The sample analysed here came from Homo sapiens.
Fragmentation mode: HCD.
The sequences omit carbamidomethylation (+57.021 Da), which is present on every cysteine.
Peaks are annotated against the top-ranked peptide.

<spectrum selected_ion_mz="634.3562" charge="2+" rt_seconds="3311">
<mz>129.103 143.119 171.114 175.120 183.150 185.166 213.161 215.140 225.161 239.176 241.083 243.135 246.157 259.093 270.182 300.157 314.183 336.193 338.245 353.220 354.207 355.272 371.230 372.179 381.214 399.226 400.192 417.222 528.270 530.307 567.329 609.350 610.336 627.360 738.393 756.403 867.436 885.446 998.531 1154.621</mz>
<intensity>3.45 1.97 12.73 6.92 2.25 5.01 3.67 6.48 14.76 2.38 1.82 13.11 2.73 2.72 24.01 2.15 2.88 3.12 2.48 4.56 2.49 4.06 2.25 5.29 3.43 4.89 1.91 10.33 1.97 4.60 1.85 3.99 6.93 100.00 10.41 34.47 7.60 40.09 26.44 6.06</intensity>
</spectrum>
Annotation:
- y1 +R, 175.120
- y2 +A, 246.157
- y4 +GN, 417.222
- y5 +L, 530.307
- y6 +P, 627.360
- y6^2+, 314.183
- y7 +E, 756.403
- y8 +E, 885.446
- y9 +L, 998.531
- y11 +GV, 1154.621
- b2 +IG, 171.114
- b3 +V, 270.182
- y4-NH3, 400.192
- y6-NH3, 610.336
- y8-H2O, 867.436
- a2, 143.119
- VL-CO internal, 185.166
- VL internal, 213.161
- LE-CO internal, 215.140
- EE-H2O internal, 241.083
- LE internal, 243.135
- EE internal, 259.093
- LEE internal, 372.179
- GVLE internal, 399.226
Match: IGVLEEPLGNAR
Confidence in the match: 0.99
Intensity explained: 84% | Cleavages seen: 10 of 11 | Protein's organism: Homo sapiens | Precursor neutral mass: 1266.698 Da | Order taken from the database: G9-N10